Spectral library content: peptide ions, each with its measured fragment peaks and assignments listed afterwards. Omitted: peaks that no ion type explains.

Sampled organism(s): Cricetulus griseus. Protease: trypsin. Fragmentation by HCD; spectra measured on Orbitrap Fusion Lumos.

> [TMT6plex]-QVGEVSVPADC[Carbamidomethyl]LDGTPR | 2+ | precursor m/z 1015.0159
175.119	11	y1
230.170	52	intact tag
255.145	35	y2-NH3
272.172	23	y2
284.124	10	int PAD
330.234	38	a1
358.229	81	b1
412.230	29	y4-H2O
429.302	12	a2
430.240	100	y4
444.154	10	int PADC[Carbamidomethyl]
457.297	22	b2
514.318	15	b3
615.366	19	a4
643.361	63	b4
672.265	14	int PADC[Carbamidomethyl]LD
714.435	11	a5
742.429	36	b5
801.466	10	a6
811.451	21	b6-H2O
818.382	60	y7
829.461	62	b6
900.534	13	a7
910.519	25	b7-H2O
928.529	25	b7
1101.499	42	y10
1200.566	9	y11
1211.644	7	b10
1287.600	22	y12
1386.669	14	y13
1572.732	23	y15
1671.799	18	y16
Assignment confidence: 0.99

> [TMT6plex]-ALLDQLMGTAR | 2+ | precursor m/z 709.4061
158.092	17	y1-NH3
175.119	61	y1
229.130	10	y2-NH3
230.170	100	intact tag
244.093	10	int DQ
273.212	36	a1
301.208	76	b1
357.178	12	int LDQ
386.297	16	a2
387.199	10	y4-NH3
414.291	47	b2
527.376	26	b3
535.266	10	y5
642.403	72	b4
742.467	9	a5
759.388	12	y7-NH3
770.461	61	b5
776.409	70	y7
883.546	28	b6
891.436	19	y8
1004.519	16	y9
1117.604	11	y10
Assignment confidence: 0.99